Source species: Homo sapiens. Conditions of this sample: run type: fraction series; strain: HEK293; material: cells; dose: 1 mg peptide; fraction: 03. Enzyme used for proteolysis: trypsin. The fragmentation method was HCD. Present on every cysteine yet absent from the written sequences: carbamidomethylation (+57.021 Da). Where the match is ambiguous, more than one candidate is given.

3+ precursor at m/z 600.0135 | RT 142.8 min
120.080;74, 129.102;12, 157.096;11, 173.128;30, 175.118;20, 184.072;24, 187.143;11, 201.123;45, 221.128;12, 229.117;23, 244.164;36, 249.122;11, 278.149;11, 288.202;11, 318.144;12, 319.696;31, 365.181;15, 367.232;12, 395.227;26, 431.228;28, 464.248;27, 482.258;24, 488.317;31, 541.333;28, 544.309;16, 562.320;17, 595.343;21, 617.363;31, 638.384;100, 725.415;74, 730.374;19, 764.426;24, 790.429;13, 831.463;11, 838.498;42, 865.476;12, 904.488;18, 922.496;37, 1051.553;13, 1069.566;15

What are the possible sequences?
ISFTILDAVISPPTVPK
Reliability: 99%

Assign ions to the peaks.
- y2, 244.16
- y5, 541.33
- y6, 638.38
- y6^2, 319.70
- y7, 725.42
- y8, 838.50
- b2, 201.12
- b5, 562.32
- b7, 790.43
- y1-18, 129.10
- b4-18, 431.23
- b5-18, 544.31
- a2, 173.13
- internal FT-28, 221.13
- internal LD, 229.12
- internal FT, 249.12
- internal ISPP, 395.23
- imm F, 120.08